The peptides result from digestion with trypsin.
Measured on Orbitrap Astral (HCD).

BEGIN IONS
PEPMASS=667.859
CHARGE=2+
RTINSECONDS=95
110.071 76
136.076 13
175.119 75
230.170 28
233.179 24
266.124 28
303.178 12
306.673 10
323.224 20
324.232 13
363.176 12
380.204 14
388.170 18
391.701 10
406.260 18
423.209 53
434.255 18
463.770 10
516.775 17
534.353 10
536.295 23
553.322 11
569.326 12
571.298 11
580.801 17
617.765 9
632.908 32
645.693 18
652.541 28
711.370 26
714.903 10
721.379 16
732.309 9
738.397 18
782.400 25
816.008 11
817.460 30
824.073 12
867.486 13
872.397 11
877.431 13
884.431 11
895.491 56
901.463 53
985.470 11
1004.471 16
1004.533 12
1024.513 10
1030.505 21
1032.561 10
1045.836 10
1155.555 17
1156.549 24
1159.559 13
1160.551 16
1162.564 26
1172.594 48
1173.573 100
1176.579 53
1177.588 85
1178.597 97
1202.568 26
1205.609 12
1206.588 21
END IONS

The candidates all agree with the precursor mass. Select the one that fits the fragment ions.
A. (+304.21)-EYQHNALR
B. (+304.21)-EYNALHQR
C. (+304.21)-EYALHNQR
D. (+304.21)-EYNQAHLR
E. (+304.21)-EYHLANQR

B

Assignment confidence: near certain, 99%
Fragment matches:
imm. H	110.071
imm. Y	136.076
y1+	175.119
y2+	303.178
a1+	406.260
y3-NH3+	423.209
b1+	434.255
b6++	516.775
y4-NH3+	536.295
y4+	553.322
a2+	569.326
b7++	580.801
b3+	711.370
y6-NH3+	721.379
y6+	738.397
b4+	782.400
a5+	867.486
y7-NH3+	884.431
b5+	895.491
y7+	901.463
b6+	1032.561